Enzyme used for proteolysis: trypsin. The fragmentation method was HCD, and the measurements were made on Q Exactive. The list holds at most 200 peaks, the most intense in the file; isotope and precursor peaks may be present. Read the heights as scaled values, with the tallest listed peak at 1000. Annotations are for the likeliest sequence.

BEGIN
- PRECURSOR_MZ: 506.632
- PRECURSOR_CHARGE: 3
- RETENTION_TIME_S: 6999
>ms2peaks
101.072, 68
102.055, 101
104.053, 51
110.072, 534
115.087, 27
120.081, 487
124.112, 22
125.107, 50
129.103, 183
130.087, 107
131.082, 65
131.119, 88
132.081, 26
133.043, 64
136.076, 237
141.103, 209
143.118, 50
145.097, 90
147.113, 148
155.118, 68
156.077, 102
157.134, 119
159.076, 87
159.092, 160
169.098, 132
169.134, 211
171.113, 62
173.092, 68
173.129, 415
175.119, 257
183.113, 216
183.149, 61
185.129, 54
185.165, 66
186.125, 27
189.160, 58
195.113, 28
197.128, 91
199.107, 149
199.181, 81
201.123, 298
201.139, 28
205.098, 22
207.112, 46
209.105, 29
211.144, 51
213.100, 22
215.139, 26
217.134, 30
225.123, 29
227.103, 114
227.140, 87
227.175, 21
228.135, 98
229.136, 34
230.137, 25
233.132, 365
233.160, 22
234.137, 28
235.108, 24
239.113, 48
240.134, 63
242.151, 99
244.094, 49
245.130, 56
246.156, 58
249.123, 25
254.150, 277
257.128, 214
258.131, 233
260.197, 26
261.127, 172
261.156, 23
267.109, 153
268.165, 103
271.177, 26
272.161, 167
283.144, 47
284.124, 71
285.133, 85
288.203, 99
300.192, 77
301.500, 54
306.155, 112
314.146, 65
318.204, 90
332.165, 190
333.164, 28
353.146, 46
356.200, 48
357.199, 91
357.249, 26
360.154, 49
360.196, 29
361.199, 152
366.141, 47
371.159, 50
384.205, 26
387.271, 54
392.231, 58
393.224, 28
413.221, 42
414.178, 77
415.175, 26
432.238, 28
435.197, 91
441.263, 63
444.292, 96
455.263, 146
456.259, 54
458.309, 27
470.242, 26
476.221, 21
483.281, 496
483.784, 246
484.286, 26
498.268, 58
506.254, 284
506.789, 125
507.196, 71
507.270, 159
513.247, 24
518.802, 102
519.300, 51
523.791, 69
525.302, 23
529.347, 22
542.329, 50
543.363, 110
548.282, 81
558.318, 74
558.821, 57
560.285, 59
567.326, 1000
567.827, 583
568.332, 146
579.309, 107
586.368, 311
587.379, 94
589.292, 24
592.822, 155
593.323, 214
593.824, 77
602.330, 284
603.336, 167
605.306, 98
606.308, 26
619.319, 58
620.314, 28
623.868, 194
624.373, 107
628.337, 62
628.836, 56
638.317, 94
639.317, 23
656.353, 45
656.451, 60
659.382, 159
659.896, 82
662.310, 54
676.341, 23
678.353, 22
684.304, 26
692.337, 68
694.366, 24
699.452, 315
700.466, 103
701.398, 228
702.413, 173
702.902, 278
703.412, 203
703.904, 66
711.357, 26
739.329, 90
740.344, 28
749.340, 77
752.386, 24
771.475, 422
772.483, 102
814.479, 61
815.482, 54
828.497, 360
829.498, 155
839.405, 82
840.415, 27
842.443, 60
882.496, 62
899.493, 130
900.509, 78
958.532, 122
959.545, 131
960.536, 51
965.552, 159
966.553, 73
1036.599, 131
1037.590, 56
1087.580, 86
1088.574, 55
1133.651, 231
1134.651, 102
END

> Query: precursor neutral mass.
1516.874 Da, i.e. (m/z − 1.00728) × 3.

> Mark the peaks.
102.06 → E immonium
110.07 → H immonium
173.13 → a_2
175.12 → y_1
183.11 → b_2-H2O
201.12 → b_2
242.15 → int LGA
254.15 → b_3-H2O
271.18 → y_2-NH3
272.16 → b_3
288.20 → y_2
306.16 → int PAH
387.27 → y_3
435.20 → int PAHE
458.31 → y_4
483.28 → y_9^2+
483.78 → y_9^2+ isotope
484.29 → y_9^2+ 2nd isotope
518.80 → y_10^2+
519.30 → y_10^2+ isotope
529.35 → y_5
548.28 → int PAHEL
558.32 → y_11-H2O^2+
558.82 → y_11-H2O^2+ isotope
567.33 → y_11^2+
567.83 → y_11^2+ isotope
568.33 → y_11^2+ 2nd isotope
586.37 → y_6
605.31 → int PAHELG
606.31 → int PAHELG isotope
623.87 → y_12^2+
624.37 → y_12^2+ isotope
659.38 → y_13^2+
699.45 → y_7
702.90 → y_14^2+
828.50 → y_8
829.50 → y_8 isotope
965.55 → y_9
966.55 → y_9 isotope
1036.60 → y_10
1133.65 → y_11
1134.65 → y_11 isotope

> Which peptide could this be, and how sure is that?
{"LSALPAHELGAAVIR": 0.99}